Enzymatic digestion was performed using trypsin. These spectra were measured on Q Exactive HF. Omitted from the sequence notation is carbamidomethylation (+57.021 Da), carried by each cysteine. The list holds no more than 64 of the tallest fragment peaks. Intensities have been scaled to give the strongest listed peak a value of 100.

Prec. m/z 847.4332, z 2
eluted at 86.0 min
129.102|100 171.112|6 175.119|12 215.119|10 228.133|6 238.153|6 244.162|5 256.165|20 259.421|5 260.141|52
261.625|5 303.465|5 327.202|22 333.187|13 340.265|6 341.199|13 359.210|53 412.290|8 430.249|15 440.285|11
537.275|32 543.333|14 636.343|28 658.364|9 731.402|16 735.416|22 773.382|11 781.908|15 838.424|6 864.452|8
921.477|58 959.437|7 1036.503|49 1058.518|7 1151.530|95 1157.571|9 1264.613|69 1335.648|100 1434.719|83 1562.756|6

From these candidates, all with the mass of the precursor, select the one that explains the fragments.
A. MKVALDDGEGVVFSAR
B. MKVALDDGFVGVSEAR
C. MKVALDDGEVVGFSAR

Option C: MKVALDDGEVVGFSAR. Match counts for b and y ions: 18 for A, 15 for B and 22 for C.

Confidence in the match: 0.99
Fragment assignments:
internal VA 171.112
y1 175.119
internal VVG 256.165
b2 260.141
y3 333.187
b3-H2O 341.199
b3 359.210
internal KVAL 412.290
b4 430.249
y5 537.275
b5 543.333
y6 636.343
b6 658.364
y7 735.416
b7 773.382
y15(2+) 781.908
precursor-H2O(2+) 838.424
y8 864.452
y9 921.477
b9 959.437
y10 1036.503
b10 1058.518
y11 1151.530
b11 1157.571
y12 1264.613
y13 1335.648
y14 1434.719